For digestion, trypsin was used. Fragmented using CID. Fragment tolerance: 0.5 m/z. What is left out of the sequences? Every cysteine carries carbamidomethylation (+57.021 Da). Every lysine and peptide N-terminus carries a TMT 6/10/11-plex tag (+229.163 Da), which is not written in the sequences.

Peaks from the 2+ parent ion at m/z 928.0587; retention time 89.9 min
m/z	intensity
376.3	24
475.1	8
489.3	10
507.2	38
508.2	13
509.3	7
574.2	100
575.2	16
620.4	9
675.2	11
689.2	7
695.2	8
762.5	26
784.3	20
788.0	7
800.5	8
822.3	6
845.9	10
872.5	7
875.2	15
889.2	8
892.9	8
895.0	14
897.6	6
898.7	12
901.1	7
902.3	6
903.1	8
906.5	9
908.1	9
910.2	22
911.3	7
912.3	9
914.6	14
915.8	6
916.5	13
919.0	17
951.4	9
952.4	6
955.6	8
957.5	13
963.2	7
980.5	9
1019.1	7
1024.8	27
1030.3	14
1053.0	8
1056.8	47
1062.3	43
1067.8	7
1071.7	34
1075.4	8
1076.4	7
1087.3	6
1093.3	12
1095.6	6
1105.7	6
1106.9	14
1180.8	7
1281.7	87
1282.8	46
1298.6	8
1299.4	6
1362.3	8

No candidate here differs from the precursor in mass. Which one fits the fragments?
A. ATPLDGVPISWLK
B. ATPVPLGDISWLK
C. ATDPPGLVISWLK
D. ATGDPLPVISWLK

The answer is D. Matches among the b and y ions: 10 for A, 9 for B, 9 for C and 12 for D.

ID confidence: 99%
Peak annotations:
y1 +K	376.3
y2 +L	489.3
y3 +W	675.2
y4 +S	762.5
y5 +I	875.2
y7 +PV	1071.7
y9 +PL	1281.7
b4	574.2
b6 +PL	784.3
b8 +PV	980.5
b10 +IS	1180.8
y6-17	957.5
b9-18	1075.4
precursor-18^2	919.0
b4+i	575.2
y9+i	1282.8